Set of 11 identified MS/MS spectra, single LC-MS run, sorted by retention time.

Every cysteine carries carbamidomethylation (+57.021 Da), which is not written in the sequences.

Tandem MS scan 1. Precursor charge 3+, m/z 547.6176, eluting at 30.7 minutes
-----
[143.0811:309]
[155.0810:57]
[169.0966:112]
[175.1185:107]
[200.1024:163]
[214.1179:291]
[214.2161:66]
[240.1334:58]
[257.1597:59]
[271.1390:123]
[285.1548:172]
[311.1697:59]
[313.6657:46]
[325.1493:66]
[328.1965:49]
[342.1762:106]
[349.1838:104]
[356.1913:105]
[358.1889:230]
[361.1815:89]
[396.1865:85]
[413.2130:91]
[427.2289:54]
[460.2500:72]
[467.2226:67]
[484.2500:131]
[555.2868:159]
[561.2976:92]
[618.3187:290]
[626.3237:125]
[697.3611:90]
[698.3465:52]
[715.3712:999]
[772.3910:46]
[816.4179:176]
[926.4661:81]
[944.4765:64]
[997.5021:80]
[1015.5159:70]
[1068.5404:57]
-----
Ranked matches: {"GNLAAGGRGVAQELDGR": 0.90}
Intensity explained: 21%; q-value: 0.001
Assignments:
- y1, 175.1185
- internal AAG, 200.1024
- a3, 257.1597
- b3, 285.1548
- a4, 328.1965
- b4, 356.1913
- b5, 427.2289
- y4, 460.2500
- b6-NH3, 467.2226
- b6, 484.2500
- y9-H2O, 926.4661
- y9, 944.4765

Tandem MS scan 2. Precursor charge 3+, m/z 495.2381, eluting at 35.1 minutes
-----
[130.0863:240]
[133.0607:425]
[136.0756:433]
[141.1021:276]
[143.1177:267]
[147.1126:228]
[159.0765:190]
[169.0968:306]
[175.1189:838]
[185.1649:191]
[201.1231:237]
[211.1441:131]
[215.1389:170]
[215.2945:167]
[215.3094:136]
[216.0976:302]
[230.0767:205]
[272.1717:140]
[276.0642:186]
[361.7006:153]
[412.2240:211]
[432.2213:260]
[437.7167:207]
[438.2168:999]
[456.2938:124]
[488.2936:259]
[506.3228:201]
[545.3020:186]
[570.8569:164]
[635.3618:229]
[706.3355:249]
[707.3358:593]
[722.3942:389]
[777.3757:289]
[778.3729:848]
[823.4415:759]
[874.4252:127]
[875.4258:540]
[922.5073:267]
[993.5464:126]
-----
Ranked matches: {"DCNTAVTSFANKR": 0.99}
Intensity explained: 28%; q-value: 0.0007
Assignments:
- y1, 175.1189
- b2, 276.0642
- y6++, 361.7006
- y7++, 412.2240
- y4, 488.2936
- y5, 635.3618
- y6, 722.3942
- y7, 823.4415
- y8, 922.5073
- y9, 993.5464

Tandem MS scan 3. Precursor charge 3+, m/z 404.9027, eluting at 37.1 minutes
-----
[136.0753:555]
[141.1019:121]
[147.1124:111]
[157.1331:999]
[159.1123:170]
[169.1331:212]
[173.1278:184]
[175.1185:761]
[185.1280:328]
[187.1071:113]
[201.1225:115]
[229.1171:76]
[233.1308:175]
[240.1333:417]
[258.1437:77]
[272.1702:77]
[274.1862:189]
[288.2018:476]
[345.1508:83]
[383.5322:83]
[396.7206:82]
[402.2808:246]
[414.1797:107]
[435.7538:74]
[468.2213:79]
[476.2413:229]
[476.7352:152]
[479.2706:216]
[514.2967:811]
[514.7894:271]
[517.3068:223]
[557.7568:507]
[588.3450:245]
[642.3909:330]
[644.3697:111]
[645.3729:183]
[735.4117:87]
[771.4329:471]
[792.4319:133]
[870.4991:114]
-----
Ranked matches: {"ALASVEKPEIR": 0.99}
Intensity explained: 58%; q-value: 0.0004
Assignments:
- a2, 157.1331
- internal SV-CO, 159.1123
- y1, 175.1185
- b2, 185.1280
- internal SV, 187.1071
- internal VE-CO, 201.1225
- internal VE, 229.1171
- internal EK-H2O, 240.1333
- internal EK, 258.1437
- y2, 288.2018
- y7++, 435.7538
- y8++, 479.2706
- y4, 514.2967
- y9++, 514.7894
- y5, 642.3909
- y6, 771.4329
- y7, 870.4991

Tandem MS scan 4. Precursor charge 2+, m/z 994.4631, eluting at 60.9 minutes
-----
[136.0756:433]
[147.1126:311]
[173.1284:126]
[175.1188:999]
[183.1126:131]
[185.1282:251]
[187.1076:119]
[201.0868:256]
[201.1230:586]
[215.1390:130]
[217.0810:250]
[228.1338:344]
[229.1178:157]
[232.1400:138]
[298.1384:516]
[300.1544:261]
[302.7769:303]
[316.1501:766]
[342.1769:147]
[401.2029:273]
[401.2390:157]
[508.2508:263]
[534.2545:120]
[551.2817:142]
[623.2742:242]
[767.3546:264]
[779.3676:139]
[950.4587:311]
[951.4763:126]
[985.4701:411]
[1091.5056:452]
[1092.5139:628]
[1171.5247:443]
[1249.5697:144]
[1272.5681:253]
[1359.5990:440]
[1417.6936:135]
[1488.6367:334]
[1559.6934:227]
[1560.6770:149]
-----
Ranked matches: {"VTDIAESTGEFASEQFEK": 0.99}
Intensity explained: 55%; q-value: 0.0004
Assignments:
- y1, 147.1126
- a2, 173.1284
- b2-H2O, 183.1126
- internal IA, 185.1282
- internal AE, 201.0868
- b2, 201.1230
- internal TD, 217.0810
- internal DI, 229.1178
- b3-H2O, 298.1384
- internal DIA, 300.1544
- b3, 316.1501
- internal TDIA, 401.2029
- y4-NH3, 534.2545
- y4, 551.2817
- y6, 767.3546
- y8, 985.4701
- y10, 1171.5247
- y11, 1272.5681
- y12, 1359.5990
- y13, 1488.6367
- y14, 1559.6934

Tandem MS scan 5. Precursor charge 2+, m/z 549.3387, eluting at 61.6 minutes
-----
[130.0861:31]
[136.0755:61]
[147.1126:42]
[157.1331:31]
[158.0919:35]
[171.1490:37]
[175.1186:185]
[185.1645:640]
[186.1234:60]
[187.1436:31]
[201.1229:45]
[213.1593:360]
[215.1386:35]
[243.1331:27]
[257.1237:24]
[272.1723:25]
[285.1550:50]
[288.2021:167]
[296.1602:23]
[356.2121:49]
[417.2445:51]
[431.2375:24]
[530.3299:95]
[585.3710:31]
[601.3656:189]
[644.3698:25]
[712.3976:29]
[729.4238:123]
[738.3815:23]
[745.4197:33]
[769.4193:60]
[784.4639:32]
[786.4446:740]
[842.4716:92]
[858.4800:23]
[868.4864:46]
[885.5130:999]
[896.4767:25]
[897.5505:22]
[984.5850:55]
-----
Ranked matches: {"LVVGQALELR": 0.99}
Intensity explained: 85%; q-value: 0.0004
Assignments:
- y1-NH3, 158.0919
- y1, 175.1186
- a2, 185.1645
- b2, 213.1593
- internal LE-CO, 215.1386
- internal LE, 243.1331
- internal GQA, 257.1237
- internal VGQ, 285.1550
- y2, 288.2021
- y6-H2O++, 356.2121
- y3, 417.2445
- y4, 530.3299
- y5, 601.3656
- y6-NH3, 712.3976
- y6, 729.4238
- y7-NH3, 769.4193
- y7, 786.4446
- y8-NH3, 868.4864
- y8, 885.5130
- y9, 984.5850

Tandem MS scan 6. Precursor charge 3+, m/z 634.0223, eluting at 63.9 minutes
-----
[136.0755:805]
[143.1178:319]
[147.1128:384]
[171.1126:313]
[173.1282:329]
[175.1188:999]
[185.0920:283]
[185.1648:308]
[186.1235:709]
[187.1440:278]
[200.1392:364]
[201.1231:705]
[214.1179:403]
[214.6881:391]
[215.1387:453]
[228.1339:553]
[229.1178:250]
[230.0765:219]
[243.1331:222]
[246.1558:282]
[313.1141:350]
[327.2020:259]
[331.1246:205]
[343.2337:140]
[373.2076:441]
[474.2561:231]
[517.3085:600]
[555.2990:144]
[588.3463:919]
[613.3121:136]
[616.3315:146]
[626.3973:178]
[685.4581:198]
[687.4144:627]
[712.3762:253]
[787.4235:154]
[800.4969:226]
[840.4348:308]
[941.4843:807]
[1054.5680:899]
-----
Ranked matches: {"VQVATTVGAGDTLVAGTIAR": 0.90}
Intensity explained: 34%; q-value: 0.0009
Assignments:
- y1, 175.1188
- a2, 200.1392
- b2, 228.1339
- y2, 246.1558
- b3, 327.2020
- internal VATT, 373.2076
- y5, 517.3085
- y6, 588.3463
- y7, 687.4144
- y17++, 787.4235
- y8, 800.4969

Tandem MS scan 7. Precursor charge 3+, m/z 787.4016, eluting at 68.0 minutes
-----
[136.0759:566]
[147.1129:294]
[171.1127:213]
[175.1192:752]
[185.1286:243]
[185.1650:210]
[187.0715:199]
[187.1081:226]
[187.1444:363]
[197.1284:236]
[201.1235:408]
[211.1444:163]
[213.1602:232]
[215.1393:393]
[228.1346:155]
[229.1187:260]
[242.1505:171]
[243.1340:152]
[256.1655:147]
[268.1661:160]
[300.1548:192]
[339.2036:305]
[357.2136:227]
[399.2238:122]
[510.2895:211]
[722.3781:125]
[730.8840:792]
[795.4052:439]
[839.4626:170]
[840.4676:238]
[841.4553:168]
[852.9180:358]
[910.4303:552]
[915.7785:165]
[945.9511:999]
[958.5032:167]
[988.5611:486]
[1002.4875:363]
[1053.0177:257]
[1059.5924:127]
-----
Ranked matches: {"AALTLADDEPGTADVFNVAASRR": 0.90}
Intensity explained: 62%; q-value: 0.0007
Assignments:
- internal VA, 171.1127
- y1, 175.1192
- internal AL, 185.1286
- internal AD, 187.0715
- internal LT-CO, 187.1444
- internal LT-H2O, 197.1284
- internal LT, 215.1393
- internal VAA, 242.1505
- b3, 256.1655
- internal LAD, 300.1548
- b4-H2O, 339.2036
- b4, 357.2136
- y9++, 510.2895
- y14++, 730.8840
- y15++, 795.4052
- y16++, 852.9180
- y17++, 910.4303
- y18++, 945.9511
- y19++, 1002.4875
- y20++, 1053.0177

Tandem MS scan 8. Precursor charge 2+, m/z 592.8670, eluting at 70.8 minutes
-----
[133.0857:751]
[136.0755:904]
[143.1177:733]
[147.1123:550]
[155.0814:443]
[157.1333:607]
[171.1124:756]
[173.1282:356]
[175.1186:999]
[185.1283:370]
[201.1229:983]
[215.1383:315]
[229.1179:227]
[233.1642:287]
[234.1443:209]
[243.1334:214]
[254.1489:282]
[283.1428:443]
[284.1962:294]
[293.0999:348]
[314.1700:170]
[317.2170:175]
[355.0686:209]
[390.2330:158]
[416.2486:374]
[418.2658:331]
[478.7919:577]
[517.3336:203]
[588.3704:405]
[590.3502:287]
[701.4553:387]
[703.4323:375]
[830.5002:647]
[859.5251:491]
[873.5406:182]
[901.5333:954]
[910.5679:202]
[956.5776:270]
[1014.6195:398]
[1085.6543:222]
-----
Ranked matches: {"VALAELAVTGIK": 0.99}
Intensity explained: 36%; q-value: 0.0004
Assignments:
- a2, 143.1177
- y1, 147.1123
- b2, 171.1124
- b3, 284.1962
- internal LAE, 314.1700
- y3, 317.2170
- y4, 418.2658
- y5, 517.3336
- y6, 588.3704
- y7, 701.4553
- y8, 830.5002
- y9, 901.5333
- y10, 1014.6195
- y11, 1085.6543

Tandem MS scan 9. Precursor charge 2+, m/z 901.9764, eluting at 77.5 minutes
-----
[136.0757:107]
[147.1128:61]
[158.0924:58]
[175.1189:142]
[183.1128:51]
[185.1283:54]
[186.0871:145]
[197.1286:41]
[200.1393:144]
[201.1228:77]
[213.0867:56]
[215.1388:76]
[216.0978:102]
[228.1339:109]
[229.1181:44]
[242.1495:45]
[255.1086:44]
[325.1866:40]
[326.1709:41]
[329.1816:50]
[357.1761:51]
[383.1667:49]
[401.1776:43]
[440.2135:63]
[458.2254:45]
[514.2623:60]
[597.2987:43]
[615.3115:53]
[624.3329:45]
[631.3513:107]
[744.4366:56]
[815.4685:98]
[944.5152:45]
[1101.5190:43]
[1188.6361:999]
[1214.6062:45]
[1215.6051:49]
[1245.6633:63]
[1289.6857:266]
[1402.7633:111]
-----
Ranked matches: {"NASQLTPFEALGSIQAR": 0.99}
Intensity explained: 74%; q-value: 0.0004
Assignments:
- a2, 158.0924
- y1, 175.1189
- internal SI-H2O, 183.1128
- internal AL, 185.1283
- b2, 186.0871
- internal LT-H2O, 197.1286
- internal SI, 201.1228
- internal LT, 215.1388
- internal SQ, 216.0978
- internal QL, 242.1495
- b3-H2O, 255.1086
- internal SQL, 329.1816
- b4-H2O, 383.1667
- b4, 401.1776
- b5, 514.2623
- b6-H2O, 597.2987
- b6, 615.3115
- y6, 631.3513
- y7, 744.4366
- y8, 815.4685
- y9, 944.5152
- y11, 1188.6361
- y12, 1289.6857
- y13, 1402.7633

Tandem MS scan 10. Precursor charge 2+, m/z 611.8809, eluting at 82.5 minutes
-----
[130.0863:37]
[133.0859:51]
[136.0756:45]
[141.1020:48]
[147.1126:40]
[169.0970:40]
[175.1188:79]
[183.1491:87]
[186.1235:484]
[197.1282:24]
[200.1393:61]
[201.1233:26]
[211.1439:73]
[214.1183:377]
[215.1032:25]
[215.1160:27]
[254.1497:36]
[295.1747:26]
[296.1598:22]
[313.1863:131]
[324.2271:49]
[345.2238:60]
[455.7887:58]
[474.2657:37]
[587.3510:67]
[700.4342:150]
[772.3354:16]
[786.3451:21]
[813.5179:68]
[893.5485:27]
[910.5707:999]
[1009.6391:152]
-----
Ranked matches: {"NVVPILIEGLR": 0.99}
Intensity explained: 86%; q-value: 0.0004
Assignments:
- y1, 175.1188
- internal PI-CO, 183.1491
- a2, 186.1235
- internal VP, 197.1282
- internal PI, 211.1439
- b2, 214.1183
- b3-H2O, 295.1747
- b3-NH3, 296.1598
- b3, 313.1863
- internal PIL, 324.2271
- y3, 345.2238
- y8++, 455.7887
- y4, 474.2657
- y5, 587.3510
- y6, 700.4342
- y7, 813.5179
- y8-NH3, 893.5485
- y8, 910.5707
- y9, 1009.6391

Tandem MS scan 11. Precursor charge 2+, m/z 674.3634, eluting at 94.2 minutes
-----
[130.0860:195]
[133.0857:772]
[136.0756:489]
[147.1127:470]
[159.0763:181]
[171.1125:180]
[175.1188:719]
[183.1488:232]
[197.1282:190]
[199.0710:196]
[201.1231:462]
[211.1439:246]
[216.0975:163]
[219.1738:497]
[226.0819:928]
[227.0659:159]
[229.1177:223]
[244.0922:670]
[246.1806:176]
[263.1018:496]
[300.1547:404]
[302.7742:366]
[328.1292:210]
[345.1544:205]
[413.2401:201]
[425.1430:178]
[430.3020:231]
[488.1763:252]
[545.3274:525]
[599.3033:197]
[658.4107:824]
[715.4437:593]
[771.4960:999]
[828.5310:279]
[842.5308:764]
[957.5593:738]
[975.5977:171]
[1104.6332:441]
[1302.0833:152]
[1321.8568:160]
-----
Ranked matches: {"ENFDALLDAIVK": 0.99}
Intensity explained: 60%; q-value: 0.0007
Assignments:
- y1-NH3, 130.0860
- y1, 147.1127
- internal LD-CO, 201.1231
- a2, 216.0975
- b2-H2O, 226.0819
- b2-NH3, 227.0659
- internal LD, 229.1177
- b2, 244.0922
- y2, 246.1806
- internal FD, 263.1018
- internal DAL, 300.1547
- internal DALL, 413.2401
- y4, 430.3020
- b4-H2O, 488.1763
- y5, 545.3274
- y6, 658.4107
- y7, 771.4960
- y8, 842.5308
- y9, 957.5593
- y10, 1104.6332

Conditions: Proteins were subjected to digestion with trypsin. Mass spectrometer used: Q Exactive.